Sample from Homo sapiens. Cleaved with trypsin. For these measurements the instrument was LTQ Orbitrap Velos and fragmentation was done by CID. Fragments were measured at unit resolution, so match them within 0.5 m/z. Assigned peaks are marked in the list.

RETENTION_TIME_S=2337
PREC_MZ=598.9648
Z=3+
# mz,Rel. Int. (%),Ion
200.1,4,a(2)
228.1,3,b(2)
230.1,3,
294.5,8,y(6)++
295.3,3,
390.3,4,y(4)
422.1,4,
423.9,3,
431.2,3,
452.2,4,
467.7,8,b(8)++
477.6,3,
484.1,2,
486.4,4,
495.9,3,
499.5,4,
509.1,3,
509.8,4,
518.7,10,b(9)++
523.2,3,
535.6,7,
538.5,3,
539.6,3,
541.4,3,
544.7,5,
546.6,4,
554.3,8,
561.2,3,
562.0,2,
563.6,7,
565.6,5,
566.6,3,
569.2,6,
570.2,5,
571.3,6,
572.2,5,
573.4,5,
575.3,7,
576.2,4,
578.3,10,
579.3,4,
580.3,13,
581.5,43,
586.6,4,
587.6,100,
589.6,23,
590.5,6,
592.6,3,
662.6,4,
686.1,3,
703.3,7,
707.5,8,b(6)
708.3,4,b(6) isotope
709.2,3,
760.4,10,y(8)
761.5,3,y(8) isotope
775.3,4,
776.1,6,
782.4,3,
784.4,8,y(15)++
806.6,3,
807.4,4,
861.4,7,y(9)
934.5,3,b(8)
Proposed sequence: NIKGFM[Oxidation]VQTGDPTGTGR (prob. 99%)
PTMs: oxidation on M6
Theoretical neutral mass: 1793.8730 Da
Matched intensity: 17%
Bond coverage: 6 of 16
Protein match: Peptidyl-prolyl cis-trans isomerase-like 3 (PPIL3, Q9H2H8)
Residues: 45-61
Protein's organism: Homo sapiens
Order taken from the database: N1-I2, K3-M6, V7-Q8, G10-D11, P12-T13, G14-R17